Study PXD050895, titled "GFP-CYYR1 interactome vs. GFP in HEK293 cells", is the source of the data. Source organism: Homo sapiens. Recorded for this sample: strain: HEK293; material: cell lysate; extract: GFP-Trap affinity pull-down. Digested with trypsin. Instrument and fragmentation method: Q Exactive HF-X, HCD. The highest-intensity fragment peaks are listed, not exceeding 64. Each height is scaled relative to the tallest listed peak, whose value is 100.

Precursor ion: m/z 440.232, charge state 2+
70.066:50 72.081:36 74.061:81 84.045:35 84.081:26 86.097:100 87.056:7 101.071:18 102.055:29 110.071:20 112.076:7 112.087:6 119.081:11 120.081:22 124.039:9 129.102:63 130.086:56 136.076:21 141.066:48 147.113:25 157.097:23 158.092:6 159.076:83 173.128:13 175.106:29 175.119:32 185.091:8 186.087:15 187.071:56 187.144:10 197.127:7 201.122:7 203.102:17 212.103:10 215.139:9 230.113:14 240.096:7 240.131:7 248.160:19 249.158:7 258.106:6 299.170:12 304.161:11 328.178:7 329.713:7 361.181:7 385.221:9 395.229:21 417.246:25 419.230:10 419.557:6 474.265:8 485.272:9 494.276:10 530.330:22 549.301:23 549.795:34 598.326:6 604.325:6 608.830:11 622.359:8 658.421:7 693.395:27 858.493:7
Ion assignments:
74.061  Imm-T
84.045  Imm-E-H2O
84.081  Imm-K-NH3
86.097  Imm-L/I
87.056  Imm-N
102.055  Imm-E
120.081  Imm-F
129.102  y1-H2O
130.086  y1-NH3
147.113  y1
159.076  a2
187.071  b2
230.113  a3
240.096  b3-H2O
248.160  y2
258.106  b3
299.170  ANI internal
395.229  y3
622.359  y5
693.395  y6
Candidates, best first:
* GEANIFTK [very high]
Modifications: none
Calculated monoisotopic mass: 878.4498 Da
Intensity explained: 52%
Bonds covered: 5 of 7
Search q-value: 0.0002
Protein's organism: Homo sapiens
Order not fixed by the main ion series: G1-E2, N4-I5